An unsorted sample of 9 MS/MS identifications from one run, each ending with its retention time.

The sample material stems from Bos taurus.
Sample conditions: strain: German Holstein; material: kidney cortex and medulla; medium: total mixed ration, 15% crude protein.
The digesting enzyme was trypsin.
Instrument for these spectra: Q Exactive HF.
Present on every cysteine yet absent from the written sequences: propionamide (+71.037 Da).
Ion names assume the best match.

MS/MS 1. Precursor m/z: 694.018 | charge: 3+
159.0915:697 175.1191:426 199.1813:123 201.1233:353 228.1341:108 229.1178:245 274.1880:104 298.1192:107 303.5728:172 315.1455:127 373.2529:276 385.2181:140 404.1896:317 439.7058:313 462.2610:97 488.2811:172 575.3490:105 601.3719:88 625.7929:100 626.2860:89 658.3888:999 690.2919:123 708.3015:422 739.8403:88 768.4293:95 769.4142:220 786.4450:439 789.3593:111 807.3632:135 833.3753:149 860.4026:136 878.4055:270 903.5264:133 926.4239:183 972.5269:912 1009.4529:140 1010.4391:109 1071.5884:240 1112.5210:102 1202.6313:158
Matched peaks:
175.1191 → y1
274.1880 → y2
373.2529 → y3
488.2811 → y4
601.3719 → y5
658.3888 → y6
786.4450 → y7
972.5269 → y8
1071.5884 → y9
1202.6313 → y10
708.3015 → b7
807.3632 → b8
878.4055 → b9
1009.4529 → b10
768.4293 → y7-H2O
769.4142 → y7-NH3
385.2181 → y7-NH3^2
690.2919 → b7-H2O
789.3593 → b8-H2O
860.4026 → b9-H2O
201.1233 → LD-CO internal
229.1178 → LD internal
315.1455 → WQ internal
159.0915 → W immonium
Sequences that fit:
1. YM(ox)GSGPVVAMVWQGLDVVR	secure, 99%
Retention time: 83.3 min

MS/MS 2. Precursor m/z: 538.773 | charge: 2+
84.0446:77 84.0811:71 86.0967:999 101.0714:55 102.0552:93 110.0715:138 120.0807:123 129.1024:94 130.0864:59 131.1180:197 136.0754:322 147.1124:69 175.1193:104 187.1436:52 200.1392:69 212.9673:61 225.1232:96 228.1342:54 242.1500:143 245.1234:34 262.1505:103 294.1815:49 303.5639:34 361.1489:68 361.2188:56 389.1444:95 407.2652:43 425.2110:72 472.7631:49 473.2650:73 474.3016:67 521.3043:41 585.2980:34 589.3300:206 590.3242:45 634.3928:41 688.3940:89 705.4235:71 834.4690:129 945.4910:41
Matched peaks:
175.1193 → y1
262.1505 → y2
361.2188 → y3
474.3016 → y4
589.3300 → y5
688.3940 → y6
389.1444 → b3
245.1234 → y2-NH3
84.0446 → a1
361.1489 → a3
86.0967 → L/I immonium
101.0714 → Q immonium
136.0754 → Y immonium
Sequences that fit:
1. (pyro)-QNYVDLVSR	secure, 99%
Retention time: 61.5 min

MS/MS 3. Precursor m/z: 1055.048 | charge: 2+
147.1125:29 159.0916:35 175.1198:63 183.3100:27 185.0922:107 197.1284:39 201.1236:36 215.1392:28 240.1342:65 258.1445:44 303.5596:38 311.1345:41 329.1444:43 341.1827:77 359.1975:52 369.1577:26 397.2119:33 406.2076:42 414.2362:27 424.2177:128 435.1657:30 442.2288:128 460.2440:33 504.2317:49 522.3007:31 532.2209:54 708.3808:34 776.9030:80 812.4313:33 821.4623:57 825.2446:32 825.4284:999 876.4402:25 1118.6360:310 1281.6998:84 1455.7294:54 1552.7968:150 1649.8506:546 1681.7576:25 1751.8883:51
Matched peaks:
175.1198 → y1
522.3007 → y4
708.3808 → y5
821.4623 → y6
1118.6360 → y9
1281.6998 → y10
1455.7294 → y11
1552.7968 → y12
776.9030 → y12^2
1649.8506 → y13
825.4284 → y13^2
258.1445 → b3
359.1975 → b4
460.2440 → b5
240.1342 → b3-H2O
341.1827 → b4-H2O
442.2288 → b5-H2O
197.1284 → LT-H2O internal
201.1236 → SL internal
215.1392 → LT internal
369.1577 → PPC internal
532.2209 → PPCY internal
159.0916 → W immonium
Sequences that fit:
1. GSLTTPPCYPTVLWTVFR	secure, 99%
Retention time: 81.8 min

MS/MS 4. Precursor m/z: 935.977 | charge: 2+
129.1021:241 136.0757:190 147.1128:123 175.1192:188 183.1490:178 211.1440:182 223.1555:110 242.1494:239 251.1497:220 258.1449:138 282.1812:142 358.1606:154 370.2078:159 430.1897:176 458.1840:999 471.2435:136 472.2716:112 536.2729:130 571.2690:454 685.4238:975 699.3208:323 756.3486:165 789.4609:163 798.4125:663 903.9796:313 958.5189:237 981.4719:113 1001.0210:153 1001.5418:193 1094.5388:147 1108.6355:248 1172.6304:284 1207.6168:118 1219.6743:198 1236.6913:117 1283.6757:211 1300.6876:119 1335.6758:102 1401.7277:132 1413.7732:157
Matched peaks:
147.1128 → y1
536.2729 → y4
1172.6304 → y10
1300.6876 → y11
1413.7732 → y12
458.1840 → b3
571.2690 → b4
699.3208 → b5
756.3486 → b6
981.4719 → b8
1094.5388 → b9
1207.6168 → b10
1335.6758 → b11
798.4125 → b13^2
129.1021 → y1-H2O
258.1449 → y2-H2O
472.2716 → y4-CH4SO
1001.5418 → y8-NH3
1108.6355 → y10-CH4SO
1236.6913 → y11-CH4SO
1283.6757 → y11-NH3
430.1897 → a3
903.9796 → p-CH4SO^2
223.1555 → HL-CO internal
242.1494 → LQ internal
251.1497 → HL internal
Sequences that fit:
1. (ac)-MFHLQGPQLLQM(ox)LEK	secure, 99%
Retention time: 80.6 min

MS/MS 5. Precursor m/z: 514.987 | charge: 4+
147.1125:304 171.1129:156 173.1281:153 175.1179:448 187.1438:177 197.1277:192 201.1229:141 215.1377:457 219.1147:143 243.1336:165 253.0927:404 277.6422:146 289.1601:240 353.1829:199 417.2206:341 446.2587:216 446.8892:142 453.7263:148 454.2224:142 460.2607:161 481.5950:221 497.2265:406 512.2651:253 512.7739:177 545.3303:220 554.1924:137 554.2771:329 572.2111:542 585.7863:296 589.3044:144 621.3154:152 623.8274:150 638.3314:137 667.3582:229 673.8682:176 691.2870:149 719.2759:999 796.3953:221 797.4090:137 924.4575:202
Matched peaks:
175.1179 → y1
289.1601 → y3
417.2206 → y4
554.2771 → y5
277.6422 → y5^2
667.3582 → y6
796.3953 → y7
924.4575 → y8
512.2651 → y9^2
585.7863 → y10^2
446.8892 → y12^3
253.0927 → b2
572.2111 → b5
719.2759 → b6
453.7263 → y8-H2O^2
454.2224 → y8-NH3^2
554.1924 → b5-H2O
215.1377 → EL-CO internal
243.1336 → EL internal
Sequences that fit:
1. DHFGDFPAM(ox)VQELHQGGR	secure, 99%
Retention time: 51.5 min

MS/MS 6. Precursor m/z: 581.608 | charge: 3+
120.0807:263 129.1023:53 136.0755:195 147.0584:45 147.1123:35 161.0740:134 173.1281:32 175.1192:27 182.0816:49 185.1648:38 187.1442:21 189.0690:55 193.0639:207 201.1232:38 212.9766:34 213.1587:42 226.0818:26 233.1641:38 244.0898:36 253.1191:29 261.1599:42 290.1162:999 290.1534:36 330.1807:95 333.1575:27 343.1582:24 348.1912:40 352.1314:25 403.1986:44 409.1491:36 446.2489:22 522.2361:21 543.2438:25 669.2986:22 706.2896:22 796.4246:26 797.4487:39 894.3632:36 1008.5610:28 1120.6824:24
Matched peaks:
193.0639 → y1
290.1162 → y2
403.1986 → y3
189.0690 → b2
352.1314 → b3
409.1491 → b4
522.2361 → b5
894.3632 → b8
161.0740 → a2
173.1281 → LS-CO internal
201.1232 → LS internal
226.0818 → EN-H2O internal
233.1641 → FL-CO internal
244.0898 → EN internal
261.1599 → FL internal
330.1807 → FLS-H2O internal
343.1582 → NEV internal
348.1912 → FLS internal
120.0807 → F immonium
136.0755 → Y immonium
Sequences that fit:
1. GMYGIENEVFLSLPC	secure, 99%
Retention time: 83.3 min

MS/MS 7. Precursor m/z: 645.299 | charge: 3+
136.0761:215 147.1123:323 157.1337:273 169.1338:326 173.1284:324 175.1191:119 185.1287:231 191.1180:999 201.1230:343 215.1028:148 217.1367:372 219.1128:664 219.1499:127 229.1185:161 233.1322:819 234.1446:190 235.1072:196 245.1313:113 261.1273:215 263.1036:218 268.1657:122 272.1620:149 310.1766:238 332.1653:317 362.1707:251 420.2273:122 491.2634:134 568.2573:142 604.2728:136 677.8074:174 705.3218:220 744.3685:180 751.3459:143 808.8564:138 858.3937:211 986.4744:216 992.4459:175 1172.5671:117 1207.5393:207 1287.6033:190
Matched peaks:
147.1123 → y1
310.1766 → y2
568.2573 → y4
705.3218 → y5
992.4459 → y7
1207.5393 → y9
604.2728 → y9^2
677.8074 → y10^2
751.3459 → y11^2
808.8564 → y12^2
858.3937 → y13^2
219.1128 → b2
191.1180 → a2
215.1028 → VD internal
235.1072 → FS internal
263.1036 → DF internal
362.1707 → FVD internal
136.0761 → Y immonium
Sequences that fit:
1. AFVDFFSQCLHEEYK	secure, 99%
Retention time: 78.6 min

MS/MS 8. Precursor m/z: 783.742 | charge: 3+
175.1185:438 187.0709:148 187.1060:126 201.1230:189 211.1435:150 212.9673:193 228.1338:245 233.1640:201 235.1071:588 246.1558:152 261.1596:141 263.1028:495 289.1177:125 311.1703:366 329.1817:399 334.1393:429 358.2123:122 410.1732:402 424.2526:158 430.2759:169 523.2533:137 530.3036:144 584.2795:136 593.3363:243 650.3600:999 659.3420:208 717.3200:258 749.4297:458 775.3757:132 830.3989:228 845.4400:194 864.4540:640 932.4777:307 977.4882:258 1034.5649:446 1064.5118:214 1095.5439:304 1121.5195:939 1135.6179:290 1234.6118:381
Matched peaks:
175.1185 → y1
246.1558 → y2
430.2759 → y4
593.3363 → y5
650.3600 → y6
749.4297 → y7
864.4540 → y8
1034.5649 → y10
1135.6179 → y11
263.1028 → b2
410.1732 → b3
523.2533 → b4
235.1071 → a2
201.1230 → SL internal
233.1640 → FL-CO internal
261.1596 → FL internal
Sequences that fit:
1. DFFLQSLYSLTGLDVGYAIAR	secure, 99%
Likely interfering peptide: LNTIPLFVQLLYSSVENIQR, 3+, precursor 783.11. Ions: b2 228.1338, b3 329.1817, y4 530.3036, y5 659.3420, y7 845.4400, y8 932.4777, y9 1095.5439
Retention time: 89.1 min

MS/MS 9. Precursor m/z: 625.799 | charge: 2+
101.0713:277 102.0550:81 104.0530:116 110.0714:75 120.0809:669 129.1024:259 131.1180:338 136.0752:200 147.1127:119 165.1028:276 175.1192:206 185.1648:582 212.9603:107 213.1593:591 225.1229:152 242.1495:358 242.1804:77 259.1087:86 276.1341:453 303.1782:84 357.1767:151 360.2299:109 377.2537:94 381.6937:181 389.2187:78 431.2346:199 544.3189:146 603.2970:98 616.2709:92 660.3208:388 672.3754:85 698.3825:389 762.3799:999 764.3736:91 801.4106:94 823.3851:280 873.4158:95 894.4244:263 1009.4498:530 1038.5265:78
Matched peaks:
175.1192 → y1
603.2970 → y5
660.3208 → y6
823.3851 → y7
894.4244 → y8
1009.4498 → y9
242.1495 → b2
357.1767 → b3
225.1229 → b2-NH3
101.0713 → Q immonium
136.0752 → Y immonium
Sequences that fit:
1. LQDAYGGWANR	secure, 99%
Retention time: 40.6 min